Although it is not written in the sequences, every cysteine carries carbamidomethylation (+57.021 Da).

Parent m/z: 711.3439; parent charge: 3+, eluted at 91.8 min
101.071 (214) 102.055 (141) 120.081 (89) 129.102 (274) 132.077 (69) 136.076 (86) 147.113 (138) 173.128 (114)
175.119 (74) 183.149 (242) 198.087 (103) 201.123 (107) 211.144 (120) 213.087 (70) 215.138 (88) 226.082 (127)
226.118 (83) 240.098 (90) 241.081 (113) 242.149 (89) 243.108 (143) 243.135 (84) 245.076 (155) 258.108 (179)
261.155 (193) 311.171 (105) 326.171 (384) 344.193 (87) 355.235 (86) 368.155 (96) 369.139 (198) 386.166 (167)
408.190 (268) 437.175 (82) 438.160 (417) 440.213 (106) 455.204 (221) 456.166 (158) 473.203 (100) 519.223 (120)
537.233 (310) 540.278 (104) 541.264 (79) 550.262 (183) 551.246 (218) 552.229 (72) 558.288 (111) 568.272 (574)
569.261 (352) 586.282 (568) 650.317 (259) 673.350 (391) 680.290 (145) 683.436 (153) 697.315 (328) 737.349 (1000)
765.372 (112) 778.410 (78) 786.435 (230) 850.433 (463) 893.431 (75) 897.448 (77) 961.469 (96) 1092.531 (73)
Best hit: QEQSLPIDENQLSLEM(ox)NK (99%)
Elemental formula: C88H146N24O35S
Calculated monoisotopic mass: 2131.0103 Da
Bonds covered: 12 of 17
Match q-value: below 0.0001
Source protein: Neprilysin (Mme, Q61391)
Protein's organism: Mus musculus
Measured neutral mass: 2131.010 Da
Order not shown by the fragments: Q1-E2, P6-E9, N10-Q11
Peak annotations:
101.071 a1
102.055 imm. E
129.102 y1-H2O
147.113 y1
173.128 int(SL-CO)
183.149 int(LP-CO)
201.123 int(SL)
211.144 int(LP)
215.138 int(LE-CO)
240.098 b2-H2O
241.081 b2-NH3
242.149 int(QL)
243.108 int(NQ)
243.135 int(LE)
245.076 int(DE)
258.108 b2
261.155 y2
326.171 int(PID)
344.193 y3-CH4SO
368.155 b3-H2O
369.139 b3-NH3
386.166 b3
408.190 y3
473.203 b4
519.223 y4-H2O
537.233 y4
558.288 a5
568.272 b5-H2O
569.261 b5-NH3
586.282 b5
650.317 y5
673.350 y6-CH4SO
697.315 int(PIDENQ)
737.349 y6
778.410 b7-H2O
786.435 y7-CH4SO
850.433 y7
893.431 b8-H2O
961.469 y8-NH3
1092.531 y9

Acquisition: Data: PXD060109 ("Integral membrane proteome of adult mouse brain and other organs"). The sample comes from Mus musculus. Experimental condition: genotype: wild type; material: intestine; extract: integral membrane fraction (carbonate-extracted); time: adult. The proteins underwent trypsin digestion.